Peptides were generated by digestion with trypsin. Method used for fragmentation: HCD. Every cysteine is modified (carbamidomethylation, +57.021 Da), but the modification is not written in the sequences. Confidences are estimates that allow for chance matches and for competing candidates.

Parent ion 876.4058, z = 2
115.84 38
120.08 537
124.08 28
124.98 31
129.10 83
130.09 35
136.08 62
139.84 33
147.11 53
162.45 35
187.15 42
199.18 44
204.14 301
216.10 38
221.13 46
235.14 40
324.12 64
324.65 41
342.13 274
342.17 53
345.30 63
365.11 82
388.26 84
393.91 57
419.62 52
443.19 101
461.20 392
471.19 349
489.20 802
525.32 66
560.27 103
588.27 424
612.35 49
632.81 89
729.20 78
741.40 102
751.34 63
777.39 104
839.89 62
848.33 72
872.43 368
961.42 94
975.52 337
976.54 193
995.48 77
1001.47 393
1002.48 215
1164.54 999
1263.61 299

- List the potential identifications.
  [Gln->pyro-Glu]-QETFVYEMESHAIGK
P(correct): 99%

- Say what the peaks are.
  imm. F 120.08 | y1-H2O+ 129.10 | y1-NH3+ 130.09 | imm. Y 136.08 | y1+ 147.11 | y2+ 204.14 | b3-H2O+ 324.12 | b3+ 342.13 | y4+ 388.26 | a4+ 461.20 | b4-H2O+ 471.19 | b4+ 489.20 | y5+ 525.32 | a5+ 560.27 | b5+ 588.27 | y6+ 612.35 | y7+ 741.40 | b6+ 751.34 | y8+ 872.43 | y9+ 1001.47 | y10+ 1164.54 | y11+ 1263.61

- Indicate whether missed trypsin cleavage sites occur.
  Missed sites: 0.

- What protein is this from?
  snRNA-activating protein complex subunit 3 (SNAPC3, Q92966), residues 152 to 166.

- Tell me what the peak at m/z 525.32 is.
  m/z 525.32 represents y5+, namely the last 5 residues (HAIGK), charge 1+.

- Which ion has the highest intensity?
  The peak at m/z 1164.54 is y10+: the last 10 residues (YEMESHAIGK), charge 1+.